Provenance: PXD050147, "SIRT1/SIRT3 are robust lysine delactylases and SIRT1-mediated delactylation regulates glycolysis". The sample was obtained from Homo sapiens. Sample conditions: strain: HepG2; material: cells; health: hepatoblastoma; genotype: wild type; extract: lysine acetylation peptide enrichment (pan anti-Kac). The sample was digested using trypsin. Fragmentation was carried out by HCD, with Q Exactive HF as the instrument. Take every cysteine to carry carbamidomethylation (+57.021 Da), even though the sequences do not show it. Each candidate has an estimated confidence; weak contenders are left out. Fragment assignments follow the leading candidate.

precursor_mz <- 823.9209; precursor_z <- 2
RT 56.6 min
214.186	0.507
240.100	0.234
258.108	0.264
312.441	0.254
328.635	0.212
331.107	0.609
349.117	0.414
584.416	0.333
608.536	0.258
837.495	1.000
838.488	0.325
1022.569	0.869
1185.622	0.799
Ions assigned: 331.11 -> b3-H2O; 349.12 -> b3; 837.50 -> y7; 1022.57 -> y10; 1185.62 -> y11
Hits: {"STCIYGGAPK[+42.0106]GPQIR": "90%"}
Formula: C71H115N21O22S; Error: +1.6 ppm; Cleavages seen: 4 of 14; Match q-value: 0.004; Measured neutral mass: 1645.827 Da; Order not shown by the fragments: S1-C3, G6-A8, P9-R15